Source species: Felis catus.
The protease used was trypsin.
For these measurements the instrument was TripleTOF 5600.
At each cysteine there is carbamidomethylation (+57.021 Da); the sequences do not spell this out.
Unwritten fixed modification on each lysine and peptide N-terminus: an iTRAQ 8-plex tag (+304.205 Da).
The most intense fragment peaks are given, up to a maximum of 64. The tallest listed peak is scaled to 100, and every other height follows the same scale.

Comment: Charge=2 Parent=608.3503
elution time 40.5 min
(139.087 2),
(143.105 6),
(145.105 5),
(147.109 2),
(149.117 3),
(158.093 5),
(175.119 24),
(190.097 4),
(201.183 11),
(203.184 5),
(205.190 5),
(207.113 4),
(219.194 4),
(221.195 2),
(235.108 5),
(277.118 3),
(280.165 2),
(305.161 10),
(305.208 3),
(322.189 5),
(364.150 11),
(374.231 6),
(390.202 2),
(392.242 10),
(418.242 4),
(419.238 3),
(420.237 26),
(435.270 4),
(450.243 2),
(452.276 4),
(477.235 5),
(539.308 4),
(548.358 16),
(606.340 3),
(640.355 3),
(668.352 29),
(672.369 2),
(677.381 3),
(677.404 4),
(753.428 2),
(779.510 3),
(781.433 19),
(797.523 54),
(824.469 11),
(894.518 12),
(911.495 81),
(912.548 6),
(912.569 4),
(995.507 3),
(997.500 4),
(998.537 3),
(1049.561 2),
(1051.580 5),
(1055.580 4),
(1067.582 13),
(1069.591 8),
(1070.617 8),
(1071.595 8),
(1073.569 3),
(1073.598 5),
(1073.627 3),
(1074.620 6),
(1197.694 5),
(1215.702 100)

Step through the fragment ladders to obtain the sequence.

The 2+ precursor at m/z 608.3503 corresponds to a neutral mass of 1214.686 Da.

y ladder, read from the C-terminal end, beginning with water plus a proton (19.018):
y1 175.119: +156.101 = R
y2 322.189: +147.070 = F
y3 435.270: +113.081 = L/I
y4 548.358: +113.088 = L/I
y5 677.404: +129.046 = E
y6 824.469: +147.065 = F
The gap from the last y ion to the whole peptide (MH+) is 391.22, which corresponds to S with the terminal +304.21

From a start of one proton (1.007), the b ions read from the N-terminal end:
b1 392.242: +391.235 = S with the terminal +304.21
b2 539.308: +147.066 = F
b3 668.352: +129.044 = E
b4 781.433: +113.081 = L/I
b5 894.518: +113.085 = L/I
From the last b ion up to MH+ less water: 303.16 = a gap consistent with F + R

The peptide comes out as SFEIIFR, calculated mass 1214.697 Da. The ladders do not distinguish L from I.

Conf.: almost certain, 99%
Fragment matches: 175.12 is y1, 322.19 is y2, 435.27 is y3, 548.36 is y4, 677.40 is y5, 824.47 is y6, 392.24 is b1, 539.31 is b2, 668.35 is b3, 781.43 is b4, 894.52 is b5, 158.09 is y1-NH3, 305.16 is y2-NH3, 418.24 is y3-NH3, 640.36 is a3, 1215.70 is precursor, 390.20 is int FEI